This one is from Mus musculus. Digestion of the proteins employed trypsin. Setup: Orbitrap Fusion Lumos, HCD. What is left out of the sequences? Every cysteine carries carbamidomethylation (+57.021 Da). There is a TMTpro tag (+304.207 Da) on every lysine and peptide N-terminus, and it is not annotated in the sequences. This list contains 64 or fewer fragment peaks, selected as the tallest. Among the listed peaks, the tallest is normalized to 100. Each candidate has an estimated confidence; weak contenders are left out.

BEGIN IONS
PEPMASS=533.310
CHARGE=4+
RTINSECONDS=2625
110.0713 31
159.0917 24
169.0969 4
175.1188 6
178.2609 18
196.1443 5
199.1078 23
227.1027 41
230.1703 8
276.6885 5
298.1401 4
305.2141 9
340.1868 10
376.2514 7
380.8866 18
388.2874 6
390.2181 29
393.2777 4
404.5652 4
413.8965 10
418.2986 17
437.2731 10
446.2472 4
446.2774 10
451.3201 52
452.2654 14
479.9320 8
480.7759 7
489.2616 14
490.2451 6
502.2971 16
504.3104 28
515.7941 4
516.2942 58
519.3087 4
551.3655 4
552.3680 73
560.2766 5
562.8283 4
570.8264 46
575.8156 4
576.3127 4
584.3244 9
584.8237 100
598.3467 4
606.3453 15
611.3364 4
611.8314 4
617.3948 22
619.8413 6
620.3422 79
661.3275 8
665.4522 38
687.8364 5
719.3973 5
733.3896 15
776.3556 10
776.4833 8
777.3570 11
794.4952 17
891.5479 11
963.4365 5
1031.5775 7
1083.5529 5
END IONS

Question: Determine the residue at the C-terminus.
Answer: Lysine, i.e. K.

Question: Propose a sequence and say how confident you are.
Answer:
1. VDRLDGAHAPELTK, 0.99

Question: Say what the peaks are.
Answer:
b_8 2+: 584.8237
b_9 2+: 620.3422
y_2: 552.3680
b_7 2+: 516.2942
y_1: 451.3201
internal PE: 227.1027
y_3: 665.4522
Imm-H: 110.0713
b_8 3+: 390.2181
internal PE-CO: 199.1078
y_4: 794.4952
b_11 2+: 733.3896
b_5 2+: 452.2654
b_11 3+: 489.2616
y_5: 891.5479
y_5 2+: 446.2774
b_9 3+: 413.8965
internal PEL: 340.1868
y_5-H2O 2+: 437.2731
tag ion: 305.2141
y_4-H2O: 776.4833
b_7: 1031.5775
b_6 2+: 480.7759
y_2 2+: 276.6885
y_13 3+: 576.3127
b_10 3+: 446.2472
b_9-NH3 2+: 611.8314
b_2: 519.3087
internal APE: 298.1401
internal AP: 169.0969
b_9-H2O 2+: 611.3364
b_8-H2O 2+: 575.8156

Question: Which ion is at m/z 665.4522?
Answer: Assignment for m/z 665.4522: y_3, i.e. the last 3 residues (LTK), charge 1+.

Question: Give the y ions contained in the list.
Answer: y1, y2, y3, y4, y5 and y13.